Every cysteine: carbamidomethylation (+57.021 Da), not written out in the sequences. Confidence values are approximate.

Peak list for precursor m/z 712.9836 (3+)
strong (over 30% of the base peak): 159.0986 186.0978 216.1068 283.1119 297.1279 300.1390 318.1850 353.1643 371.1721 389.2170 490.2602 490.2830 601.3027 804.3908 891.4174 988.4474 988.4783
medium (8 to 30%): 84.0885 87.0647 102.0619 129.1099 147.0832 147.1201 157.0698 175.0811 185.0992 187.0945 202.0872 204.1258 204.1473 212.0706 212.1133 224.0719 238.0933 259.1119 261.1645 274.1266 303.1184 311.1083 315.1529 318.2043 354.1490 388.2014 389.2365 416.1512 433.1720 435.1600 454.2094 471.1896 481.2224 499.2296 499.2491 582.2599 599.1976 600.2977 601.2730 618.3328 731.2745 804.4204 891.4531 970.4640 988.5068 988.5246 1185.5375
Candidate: SSSNGMANNANTPSWQTAGGGK (probable, 90%)
Chemical formula: C85H133N29O34S | From protein: HopQ (hopQ, Q3KRW1) | Residues: 265-286 | Species: Helicobacter pylori | Residues the ladder does not order: S1-G5, M6-T12, A18-K22
Marked peaks: 371.1721 -> int(PSW), 389.2170 -> y5, 433.1720 -> b5, 490.2602 -> y6, 499.2296 -> int(PSWQ), 601.3027 -> y7-NH3, 618.3328 -> y7, 731.2745 -> b8-H2O, 804.3908 -> y8, 891.4174 -> y9, 970.4640 -> y10-H2O, 988.4783 -> y10

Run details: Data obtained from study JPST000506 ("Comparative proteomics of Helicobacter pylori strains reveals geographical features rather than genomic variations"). Sample details: organism: Helicobacter pylori. Proteolysis: trypsin.